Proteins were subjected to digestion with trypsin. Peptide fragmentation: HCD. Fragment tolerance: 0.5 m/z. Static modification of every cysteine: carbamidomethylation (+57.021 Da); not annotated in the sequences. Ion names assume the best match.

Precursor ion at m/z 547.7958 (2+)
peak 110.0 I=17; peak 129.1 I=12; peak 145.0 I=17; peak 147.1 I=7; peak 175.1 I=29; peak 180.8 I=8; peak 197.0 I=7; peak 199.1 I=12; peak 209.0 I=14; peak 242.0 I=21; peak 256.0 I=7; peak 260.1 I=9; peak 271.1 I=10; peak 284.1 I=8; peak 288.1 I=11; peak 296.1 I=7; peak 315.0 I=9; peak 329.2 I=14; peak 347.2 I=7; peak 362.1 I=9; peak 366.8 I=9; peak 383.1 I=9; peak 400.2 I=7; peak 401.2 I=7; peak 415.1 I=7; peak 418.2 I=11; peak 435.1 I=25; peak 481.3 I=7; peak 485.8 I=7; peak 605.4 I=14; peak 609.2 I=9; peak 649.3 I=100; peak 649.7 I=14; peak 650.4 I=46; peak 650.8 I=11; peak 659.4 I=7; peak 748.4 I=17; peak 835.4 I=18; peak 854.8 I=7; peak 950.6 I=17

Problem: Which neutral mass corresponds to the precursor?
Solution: Mass (neutral) 1093.577 Da, computed as (m/z − 1.00728) × 2.

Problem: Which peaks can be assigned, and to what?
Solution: 175.1 y1+ | 288.1 y2+ | 435.1 y3+ | 649.3 y5+ | 748.4 y6+ | 835.4 y7+ | 950.6 y8+ | 145.0 b2+ | 260.1 b3+ | 347.2 b4+ | 271.1 y2-NH3+ | 242.0 b3-H2O+ | 329.2 b4-H2O+

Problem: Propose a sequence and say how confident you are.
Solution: GSDSVTIFLR
Estimated confidence: high, 99%
Other contenders: none found

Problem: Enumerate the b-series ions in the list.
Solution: b2, b3 and b4.

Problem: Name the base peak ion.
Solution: m/z 649.3 corresponds to y5+, i.e. the last 5 residues (TIFLR), charge 1+.

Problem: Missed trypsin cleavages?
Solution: Missed sites: 0.